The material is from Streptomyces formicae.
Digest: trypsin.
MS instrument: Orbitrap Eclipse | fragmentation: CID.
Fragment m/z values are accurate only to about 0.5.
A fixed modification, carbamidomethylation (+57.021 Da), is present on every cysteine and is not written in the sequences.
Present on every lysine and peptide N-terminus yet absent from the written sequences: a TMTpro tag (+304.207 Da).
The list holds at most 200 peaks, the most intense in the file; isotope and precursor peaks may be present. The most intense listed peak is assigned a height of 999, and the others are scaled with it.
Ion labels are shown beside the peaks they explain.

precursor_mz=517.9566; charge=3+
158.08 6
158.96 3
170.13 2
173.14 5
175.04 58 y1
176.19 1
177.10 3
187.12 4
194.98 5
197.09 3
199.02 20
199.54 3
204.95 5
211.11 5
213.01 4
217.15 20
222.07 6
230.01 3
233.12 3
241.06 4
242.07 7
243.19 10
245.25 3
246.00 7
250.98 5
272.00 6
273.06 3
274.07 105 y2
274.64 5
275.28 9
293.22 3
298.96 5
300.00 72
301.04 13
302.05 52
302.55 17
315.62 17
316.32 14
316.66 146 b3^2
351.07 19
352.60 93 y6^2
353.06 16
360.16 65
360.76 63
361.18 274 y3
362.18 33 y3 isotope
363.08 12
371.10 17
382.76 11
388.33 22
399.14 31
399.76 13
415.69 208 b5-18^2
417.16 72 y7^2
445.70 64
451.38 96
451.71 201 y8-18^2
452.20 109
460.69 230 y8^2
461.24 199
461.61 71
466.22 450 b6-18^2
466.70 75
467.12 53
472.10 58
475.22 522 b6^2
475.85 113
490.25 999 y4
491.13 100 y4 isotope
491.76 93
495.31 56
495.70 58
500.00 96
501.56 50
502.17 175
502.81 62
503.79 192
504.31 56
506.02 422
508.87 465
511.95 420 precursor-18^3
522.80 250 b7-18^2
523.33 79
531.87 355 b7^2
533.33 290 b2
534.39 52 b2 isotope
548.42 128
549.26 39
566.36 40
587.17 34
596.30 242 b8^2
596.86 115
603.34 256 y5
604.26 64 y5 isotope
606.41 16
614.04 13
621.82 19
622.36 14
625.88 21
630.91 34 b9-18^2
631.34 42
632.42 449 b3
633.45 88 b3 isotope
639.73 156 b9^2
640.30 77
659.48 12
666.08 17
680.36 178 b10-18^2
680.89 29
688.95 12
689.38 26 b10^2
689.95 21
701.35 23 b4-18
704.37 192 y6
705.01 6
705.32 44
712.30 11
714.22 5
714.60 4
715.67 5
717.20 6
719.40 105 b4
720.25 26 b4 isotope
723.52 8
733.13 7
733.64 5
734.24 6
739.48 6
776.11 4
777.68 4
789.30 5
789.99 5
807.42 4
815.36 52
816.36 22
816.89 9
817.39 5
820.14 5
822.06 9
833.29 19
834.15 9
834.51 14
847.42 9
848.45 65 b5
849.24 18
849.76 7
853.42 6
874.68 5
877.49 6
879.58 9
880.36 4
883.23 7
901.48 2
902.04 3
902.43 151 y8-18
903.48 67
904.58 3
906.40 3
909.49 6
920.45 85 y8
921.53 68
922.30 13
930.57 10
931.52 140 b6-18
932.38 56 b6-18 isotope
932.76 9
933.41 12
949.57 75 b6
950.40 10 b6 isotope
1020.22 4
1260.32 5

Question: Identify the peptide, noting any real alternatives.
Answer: EVVSETIESVR
Match confidence: confident, 99%